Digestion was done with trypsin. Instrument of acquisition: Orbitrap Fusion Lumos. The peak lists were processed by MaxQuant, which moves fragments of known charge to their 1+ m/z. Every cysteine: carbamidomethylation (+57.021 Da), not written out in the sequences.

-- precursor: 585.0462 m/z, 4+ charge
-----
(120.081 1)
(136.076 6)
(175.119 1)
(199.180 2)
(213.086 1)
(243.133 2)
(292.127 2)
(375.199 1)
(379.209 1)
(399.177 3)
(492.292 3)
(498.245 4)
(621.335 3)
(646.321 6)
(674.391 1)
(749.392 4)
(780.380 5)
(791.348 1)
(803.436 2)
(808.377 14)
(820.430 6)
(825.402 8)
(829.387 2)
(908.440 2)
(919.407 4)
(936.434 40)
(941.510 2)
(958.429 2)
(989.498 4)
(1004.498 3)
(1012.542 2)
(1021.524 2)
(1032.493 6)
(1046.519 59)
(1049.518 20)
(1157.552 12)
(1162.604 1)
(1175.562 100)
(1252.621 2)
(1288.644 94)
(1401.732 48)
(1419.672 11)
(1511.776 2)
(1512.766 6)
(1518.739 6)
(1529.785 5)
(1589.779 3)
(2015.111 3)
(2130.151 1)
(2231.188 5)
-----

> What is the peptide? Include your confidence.
NFHVFYQLLEGGEEETLRR
Match confidence: 99%

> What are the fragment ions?
1175.56  y10
1288.64  y11
1046.52  y9
1401.73  y12
936.43  b7
1049.52  b8
808.38  b6
1157.55  y10-18
1032.49  b8-17
136.08  Imm-Y
646.32  b10^2
1512.77  y13-17
780.38  a6
1529.79  y13
989.50  y8
919.41  b7-17
498.25  b4
399.18  b3
908.44  a7
803.44  y6
1511.78  y13-18
1021.52  a8
243.13  LE internal
292.13  YQ internal
175.12  y1
674.39  y5
120.08  Imm-F
1162.60  b9
791.35  b6-17

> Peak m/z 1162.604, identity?
The ion b9 accounts for m/z 1162.604: the first 9 residues (NFHVFYQLL), charge 1+.